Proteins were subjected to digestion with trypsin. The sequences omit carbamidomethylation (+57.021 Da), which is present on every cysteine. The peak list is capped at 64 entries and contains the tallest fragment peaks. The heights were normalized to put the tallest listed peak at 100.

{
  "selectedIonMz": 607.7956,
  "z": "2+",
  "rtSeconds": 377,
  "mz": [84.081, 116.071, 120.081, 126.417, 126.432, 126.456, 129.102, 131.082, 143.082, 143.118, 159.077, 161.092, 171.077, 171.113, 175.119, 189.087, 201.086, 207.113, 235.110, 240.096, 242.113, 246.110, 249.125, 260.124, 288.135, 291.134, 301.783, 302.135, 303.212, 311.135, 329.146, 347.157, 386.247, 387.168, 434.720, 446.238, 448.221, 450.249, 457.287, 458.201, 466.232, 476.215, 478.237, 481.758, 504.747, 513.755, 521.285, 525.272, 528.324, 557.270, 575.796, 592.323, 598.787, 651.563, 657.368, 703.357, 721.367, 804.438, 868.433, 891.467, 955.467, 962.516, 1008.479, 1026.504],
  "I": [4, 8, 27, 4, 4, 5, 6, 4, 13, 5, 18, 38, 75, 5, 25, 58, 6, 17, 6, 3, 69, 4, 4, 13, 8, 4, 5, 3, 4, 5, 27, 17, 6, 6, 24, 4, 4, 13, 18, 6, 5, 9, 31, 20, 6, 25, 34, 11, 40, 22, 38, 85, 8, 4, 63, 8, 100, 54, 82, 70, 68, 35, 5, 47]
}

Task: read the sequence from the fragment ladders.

The precursor has m/z 607.7956 and charge 2+, which gives a neutral mass of 1213.577 Da.

y ladder (C-terminus first), start = water + proton (19.018):
y1 175.119: +156.101 = R
y2 303.212: +128.093 = K
y3 450.249: +147.037 = M(+15.99)
y4 521.285: +71.036 = A
y5 592.323: +71.038 = A
y6 721.367: +129.044 = E
y7 868.433: +147.066 = F
y8 955.467: +87.034 = S
y9 1026.504: +71.037 = A
Whole peptide (MH+) minus the last y ion: 188.08 = maybe G + M, or S + T; order not shown

Reading from the N-terminal end, the b series starts at a proton (1.007):
b2 189.087: +188.080 = maybe G + M, or S + T; order not shown
b3 260.124: +71.037 = A
b4 347.157: +87.033 = S

Together the steps give <188.080>ASFEAAM(+15.99)KR, with each open stretch written as its mass.

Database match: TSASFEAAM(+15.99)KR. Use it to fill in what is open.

188.080: TS, 188.080 by calculation
Whole peptide: calculated 1213.576 Da, measured 1213.577.

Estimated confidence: high, 99%
Peak assignments: 84.081: immonium K-NH3 | 120.081: immonium F | 131.082: internal-SA-CO | 143.082: internal-AA | 159.077: internal-SA | 161.092: a(2) | 171.077: b(2)-H2O | 175.119: y(1) | 189.087: b(2) | 201.086: internal-EA | 207.113: internal-SF-CO | 235.110: internal-SF | 242.113: b(3)-H2O | 246.110: internal-SAS | 260.124: b(3) | 303.212: y(2) | 329.146: b(4)-H2O | 347.157: b(4) | 434.720: y(7)++ | 446.238: y(8)-CH4SO++ | 450.249: y(3) | 457.287: y(4)-CH4SO | 476.215: b(5)-H2O | 478.237: y(8)++ | 481.758: y(9)-CH4SO++ | 504.747: y(9)-H2O++ | 513.755: y(9)++ | 521.285: y(4) | 525.272: y(10)-CH4SO++ | 528.324: y(5)-CH4SO | 557.270: y(10)++ | 575.796: precursor-CH4SO++ | 592.323: y(5) | 598.787: precursor-H2O++ | 657.368: y(6)-CH4SO | 703.357: y(6)-H2O | 721.367: y(6) | 804.438: y(7)-CH4SO | 868.433: y(7) | 891.467: y(8)-CH4SO | 955.467: y(8) | 1026.504: y(9)